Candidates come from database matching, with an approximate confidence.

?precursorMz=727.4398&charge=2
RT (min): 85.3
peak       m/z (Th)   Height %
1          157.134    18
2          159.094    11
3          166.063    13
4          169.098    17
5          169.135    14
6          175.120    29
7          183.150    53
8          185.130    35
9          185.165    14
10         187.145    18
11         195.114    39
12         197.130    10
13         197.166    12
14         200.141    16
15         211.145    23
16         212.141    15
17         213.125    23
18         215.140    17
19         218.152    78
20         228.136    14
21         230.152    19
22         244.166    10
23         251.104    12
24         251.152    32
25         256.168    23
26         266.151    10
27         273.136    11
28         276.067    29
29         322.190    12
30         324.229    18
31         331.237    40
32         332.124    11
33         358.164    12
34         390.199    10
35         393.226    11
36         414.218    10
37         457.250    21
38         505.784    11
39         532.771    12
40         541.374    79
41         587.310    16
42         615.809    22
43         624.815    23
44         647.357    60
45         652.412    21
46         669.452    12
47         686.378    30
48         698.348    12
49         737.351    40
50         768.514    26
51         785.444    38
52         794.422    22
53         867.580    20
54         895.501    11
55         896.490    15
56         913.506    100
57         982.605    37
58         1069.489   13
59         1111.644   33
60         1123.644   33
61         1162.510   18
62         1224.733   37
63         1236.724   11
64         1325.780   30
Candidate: KTLEDVVQPIIAK
Posterior probability: 99%
PTMs: none
Formula: C66H116N16O20
Monoisotopic mass: 1452.8552 Da
Intensity explained: 60%
Backbone bonds with an ion: 11 of 12
Order taken from the database: A12-K13
Peak assignments: 913.51: b8, 541.37: y5, 218.15: y2, 183.15: internal-PI-CO, 331.24: y3, 785.44: b7, 982.61: y9, 1224.73: y11, 185.13: internal-IA, 1111.64: y10, 1123.64: b10, 686.38: b6, 1325.78: y12, 213.13: b2-NH3, 211.15: internal-PI, 652.41: y6-NH3, 867.58: y8, 230.15: b2, 187.15: internal-TL-CO, 324.23: internal-PII, 157.13: internal-IA-CO, 215.14: internal-TL, 587.31: b5, 200.14: y2-H2O, 212.14: b2-H2O, 228.14: internal-VQ, 358.16: internal-LED, 1236.72: b11, 895.50: b8-H2O, 393.23: b7++, 505.78: b9++, 197.13: internal-TL-H2O

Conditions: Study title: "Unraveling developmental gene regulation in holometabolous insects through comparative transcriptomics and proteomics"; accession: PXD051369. The sample is from Bombyx mori. Sample conditions: material: whole animal; time: egg, freshly laid (white); stage: egg. Digestion was done with trypsin. Fragment spectra were generated by HCD and measured on Orbitrap Exploris 480.